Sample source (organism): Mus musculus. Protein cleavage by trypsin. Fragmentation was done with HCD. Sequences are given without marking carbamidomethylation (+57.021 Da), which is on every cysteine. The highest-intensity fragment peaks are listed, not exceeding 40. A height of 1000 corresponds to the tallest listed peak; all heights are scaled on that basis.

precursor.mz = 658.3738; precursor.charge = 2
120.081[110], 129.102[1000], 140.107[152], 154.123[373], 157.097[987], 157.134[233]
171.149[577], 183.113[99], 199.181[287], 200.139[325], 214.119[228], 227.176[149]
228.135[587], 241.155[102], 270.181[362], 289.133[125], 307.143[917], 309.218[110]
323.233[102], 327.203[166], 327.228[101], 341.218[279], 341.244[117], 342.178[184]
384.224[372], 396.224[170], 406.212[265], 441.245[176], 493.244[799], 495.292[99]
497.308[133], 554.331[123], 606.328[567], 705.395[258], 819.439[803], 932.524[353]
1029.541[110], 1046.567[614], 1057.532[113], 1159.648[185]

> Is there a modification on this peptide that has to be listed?
Yep: carbamylation on the N-terminus.

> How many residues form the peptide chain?
Number of residues: 11.

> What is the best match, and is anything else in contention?
[Carbamyl]-LININVLSVCK, strong, 90%

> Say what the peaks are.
{"129.102": "a(1)", "157.097": "b(1)", "200.139": "internal IN-CO", "214.119": "internal NV", "228.135": "internal IN", "270.181": "b(2)", "289.133": "y(2)-H2O", "307.143": "y(2)", "327.203": "internal INV", "341.218": "internal INI", "342.178": "internal NIN", "384.224": "b(3)", "406.212": "y(3)", "441.245": "internal NINV", "493.244": "y(4)", "497.308": "b(4)", "606.328": "y(5)", "705.395": "y(6)", "819.439": "y(7)", "932.524": "y(8)", "1029.541": "y(9)-NH3", "1046.567": "y(9)", "1159.648": "y(10)"}

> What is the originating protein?
Very-long-chain 3-oxoacyl-CoA reductase (Hsd17b12, O70503), residues 157 to 167.

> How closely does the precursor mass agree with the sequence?
+0.1 ppm, based on a calculated m/z of 658.3738.

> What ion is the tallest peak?
m/z 129.102 corresponds to a(1), i.e. the first residue (L), charge 1+, minus CO.

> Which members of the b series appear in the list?
b1, b2, b3 and b4.